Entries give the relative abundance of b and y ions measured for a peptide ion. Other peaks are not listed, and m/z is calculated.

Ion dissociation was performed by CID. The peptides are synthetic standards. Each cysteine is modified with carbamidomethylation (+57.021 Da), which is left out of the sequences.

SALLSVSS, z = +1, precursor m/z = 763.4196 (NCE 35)
[272.160,8] <b3>
[379.182,4] <y4>
[385.245,15] <b4>
[472.277,21] <b5>
[492.266,8] <y5>
[571.345,100] <b6>
[605.350,12] <y6>
[658.377,52] <b7>

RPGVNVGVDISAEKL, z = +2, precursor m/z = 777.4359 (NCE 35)
[254.161,8] <b2>
[260.197,11] <y2>
[311.183,2] <b3>
[340.696,2] <b7^2>
[389.239,5] <y3>
[390.230,1] <b8^2>
[410.251,6] <b4>
[447.743,6] <b9^2>
[460.277,5] <y4>
[504.285,6] <b10^2>
[515.793,5] <y10^2>
[524.294,9] <b5>
[547.309,20] <y5>
[547.801,5] <b11^2>
[583.320,12] <b12^2>
[622.348,2] <y12^2>
[623.362,14] <b6>
[647.841,24] <b13^2>
[650.859,2] <y13^2>
[660.393,47] <y6>
[680.384,8] <b7>
[699.385,3] <y14^2>
[711.889,23] <b14^2>
[779.452,1] <b8>
[874.488,2] <y8>
[894.479,85] <b9>
[931.509,8] <y9>
[1007.563,42] <b10>
[1030.578,3] <y10>
[1094.595,24] <b11>
[1144.621,2] <y11>
[1165.632,45] <b12>
[1294.675,100] <b13>
[1300.711,11] <y13>
[1397.763,5] <y14>

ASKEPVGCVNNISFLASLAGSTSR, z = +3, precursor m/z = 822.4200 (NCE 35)
[262.151,2] <y2>
[363.199,6] <y3>
[416.214,3] <b4>
[450.231,17] <y4>
[507.252,98] <y5>
[513.267,3] <b5>
[578.289,82] <y6>
[598.817,2] <y12^2>
[612.335,6] <b6>
[635.316,16] <b12^2>
[655.359,2] <y13^2>
[669.357,4] <b7>
[678.832,7] <b13^2>
[691.373,24] <y7>
[752.367,16] <b14^2>
[769.402,3] <y15^2>
[778.405,41] <y8>
[808.909,32] <b15^2>
[829.387,2] <b8>
[844.427,24] <b16^2>
[849.442,36] <y9>
[887.943,23] <b17^2>
[898.952,4] <y17^2>
[927.462,16] <y18^2>
[928.456,7] <b9>
[944.485,57] <b18^2>
[962.527,24] <y10>
[976.997,4] <y19^2>
[980.004,100] <b19^2>
[1008.515,27] <b20^2>
[1025.523,9] <y20^2>
[1042.499,8] <b10>
[1052.031,5] <b21^2>
[1090.044,2] <y21^2>
[1102.554,6] <b22^2>
[1109.595,8] <y11>
[1146.070,4] <b23^2>
[1156.542,2] <b11>
[1196.627,18] <y12>
[1197.608,17] <y23^2>
[1269.626,4] <b12>
[1309.711,1] <y13>

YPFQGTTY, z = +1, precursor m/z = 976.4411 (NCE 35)
[283.129,3] <y2>
[384.177,5] <y3>
[408.192,18] <b3>
[536.250,84] <b4>
[569.257,52] <y5>
[593.272,34] <b5>
[694.320,55] <b6>
[716.325,39] <y6>
[795.367,100] <b7>
[813.378,95] <y7>

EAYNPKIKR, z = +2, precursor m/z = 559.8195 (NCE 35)
[175.119,14] <y1>
[201.087,4] <b2>
[303.214,11] <y2>
[321.227,7] <y5^2>
[378.248,14] <y6^2>
[416.298,18] <y3>
[459.780,54] <y7^2>
[478.193,4] <b4>
[495.298,46] <y8^2>
[544.393,7] <y4>
[641.446,100] <y5>
[755.489,21] <y6>
[816.425,11] <b7>
[918.552,11] <y7>
[944.520,14] <b8>

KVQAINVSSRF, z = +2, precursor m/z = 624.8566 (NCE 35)
[228.171,13] <b2>
[322.187,3] <y2>
[355.185,2] <y6^2>
[356.229,9] <b3>
[377.235,4] <b7^2>
[409.219,16] <y3>
[411.727,5] <y7^2>
[420.751,3] <b8^2>
[427.266,8] <b4>
[447.246,8] <y8^2>
[464.267,1] <b9^2>
[496.251,48] <y4>
[511.275,15] <y9^2>
[540.350,34] <b5>
[542.317,97] <b10^2>
[560.809,25] <y10^2>
[595.320,31] <y5>
[654.393,5] <b6>
[709.363,71] <y6>
[753.462,16] <b7>
[822.447,50] <y7>
[840.494,7] <b8>
[893.484,73] <y8>
[927.526,2] <b9>
[1021.543,100] <y9>
[1083.627,1] <b10>
[1120.611,49] <y10>

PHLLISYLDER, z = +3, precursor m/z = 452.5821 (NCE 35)
[175.119,3] <y1>
[235.119,3] <b2>
[266.640,27] <y4^2>
[287.689,7] <b5^2>
[304.162,18] <y2>
[331.205,19] <b6^2>
[348.203,31] <b3>
[391.688,56] <y6^2>
[412.737,40] <b7^2>
[419.188,100] <y3>
[461.287,13] <b4>
[469.279,39] <b8^2>
[504.772,2] <y8^2>
[526.792,16] <b9^2>
[532.273,70] <y4>
[561.314,1] <y9^2>
[574.371,34] <b5>
[591.314,3] <b10^2>
[629.843,2] <y10^2>
[661.403,23] <b6>
[695.336,21] <y5>
[782.368,13] <y6>
[824.466,34] <b7>

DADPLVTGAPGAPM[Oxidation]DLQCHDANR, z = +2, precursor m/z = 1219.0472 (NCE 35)
[360.199,2] <y3>
[611.304,5] <b6>
[612.285,2] <y5>
[686.790,1] <y11^2>
[712.351,3] <b7>
[769.373,2] <b8>
[772.315,4] <y6>
[799.346,7] <y14^2>
[834.865,2] <y15^2>
[840.410,17] <b9>
[863.375,4] <y16^2>
[900.374,3] <y7>
[913.899,7] <y17^2>
[963.433,4] <y18^2>
[1013.458,13] <y8>
[1065.521,8] <b12>
[1068.502,100] <y20^2>
[1126.015,3] <y21^2>
[1128.485,3] <y9>
[1161.534,13] <y22^2>
[1309.609,2] <b14>
[1372.573,20] <y11>
[1424.636,1] <b15>
[1443.610,3] <y12>
[1500.632,3] <y13>
[1597.685,48] <y14>
[1665.779,1] <b17>
[1668.722,2] <y15>
[1725.743,8] <y16>
[1826.791,9] <y17>
[1962.868,1] <b19>

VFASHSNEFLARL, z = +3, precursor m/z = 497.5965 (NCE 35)
[236.666,2] <y4^2>
[247.144,14] <b2>
[288.203,1] <y2>
[310.200,4] <y5^2>
[318.181,1] <b3>
[359.240,17] <y3>
[372.177,1] <b7^2>
[431.743,4] <y7^2>
[436.698,9] <b8^2>
[472.324,25] <y4>
[475.259,3] <y8^2>
[510.233,8] <b9^2>
[543.788,4] <y9^2>
[566.775,9] <b10^2>
[587.304,7] <y10^2>
[619.393,12] <y5>
[622.823,100] <y11^2>
[680.344,9] <b12^2>
[696.357,35] <y12^2>
[748.435,1] <y6>
[862.478,1] <y7>
[872.390,6] <b8>
[1019.458,2] <b9>